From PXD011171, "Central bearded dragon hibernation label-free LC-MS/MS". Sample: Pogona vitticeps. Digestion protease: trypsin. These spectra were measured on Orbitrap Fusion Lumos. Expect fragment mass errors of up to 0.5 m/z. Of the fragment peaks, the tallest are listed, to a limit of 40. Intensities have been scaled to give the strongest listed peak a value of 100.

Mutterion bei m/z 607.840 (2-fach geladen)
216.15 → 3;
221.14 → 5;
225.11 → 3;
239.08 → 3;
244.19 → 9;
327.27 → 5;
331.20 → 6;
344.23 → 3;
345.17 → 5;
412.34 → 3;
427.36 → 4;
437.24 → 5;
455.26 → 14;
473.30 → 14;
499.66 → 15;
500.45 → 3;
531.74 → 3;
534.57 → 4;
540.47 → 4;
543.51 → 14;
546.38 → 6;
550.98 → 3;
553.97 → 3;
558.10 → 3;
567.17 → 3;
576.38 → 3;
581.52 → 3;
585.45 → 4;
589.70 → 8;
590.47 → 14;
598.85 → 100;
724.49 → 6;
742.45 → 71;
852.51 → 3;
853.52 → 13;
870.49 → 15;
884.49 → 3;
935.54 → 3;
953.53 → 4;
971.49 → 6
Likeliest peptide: ESKQPVSKSPK
Posterior probability: 99%
Competing matches: none
Matched intensity: 77% | Organism: Pogona vitticeps | Neutral mass: 1213.665 Da | Residues the ladder does not order: P5-V6, S7-K8, P10-K11
Labelled peaks:
y2 244.19
b3-H2O 327.27
y3 331.20
b3 345.17
b4-H2O 455.26
b4 473.30
y9^2+ 499.66
y10^2+ 543.51
y5 546.38
precursor-H2O^2+ 598.85
y7-H2O 724.49
y7 742.45
y8-H2O 852.51
y8-NH3 853.52
y8 870.49
b8 884.49
b9-H2O 953.53
b9 971.49